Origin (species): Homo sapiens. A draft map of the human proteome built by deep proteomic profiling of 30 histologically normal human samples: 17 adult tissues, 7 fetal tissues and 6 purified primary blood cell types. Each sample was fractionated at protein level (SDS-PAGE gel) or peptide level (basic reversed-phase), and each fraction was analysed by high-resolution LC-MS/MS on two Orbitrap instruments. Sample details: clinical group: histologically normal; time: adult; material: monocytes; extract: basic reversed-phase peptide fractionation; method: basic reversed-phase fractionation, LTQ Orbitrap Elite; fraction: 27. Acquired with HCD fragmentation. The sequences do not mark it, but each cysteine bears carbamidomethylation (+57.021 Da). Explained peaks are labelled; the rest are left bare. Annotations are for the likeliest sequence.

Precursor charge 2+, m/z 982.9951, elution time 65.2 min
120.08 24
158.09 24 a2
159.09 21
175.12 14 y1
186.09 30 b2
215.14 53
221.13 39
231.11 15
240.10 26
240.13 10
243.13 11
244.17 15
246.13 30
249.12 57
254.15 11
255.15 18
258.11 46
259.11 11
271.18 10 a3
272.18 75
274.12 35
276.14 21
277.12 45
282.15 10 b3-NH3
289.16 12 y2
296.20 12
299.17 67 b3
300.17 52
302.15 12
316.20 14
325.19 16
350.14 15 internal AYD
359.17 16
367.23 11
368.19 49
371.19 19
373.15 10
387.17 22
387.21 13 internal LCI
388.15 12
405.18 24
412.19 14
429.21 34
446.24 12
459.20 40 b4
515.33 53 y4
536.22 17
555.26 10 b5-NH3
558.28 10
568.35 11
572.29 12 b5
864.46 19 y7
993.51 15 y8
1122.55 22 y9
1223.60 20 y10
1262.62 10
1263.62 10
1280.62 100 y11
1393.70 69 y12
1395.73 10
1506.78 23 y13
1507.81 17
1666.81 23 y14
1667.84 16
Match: NALCIIGTEEAYDIINR
P(correct): 0.99
Not ruled out: none
Calculated monoisotopic mass: 1963.9673 Da
Precursor error: +4.2 ppm
Matched intensity: 38%
Precursor neutral mass: 1963.976 Da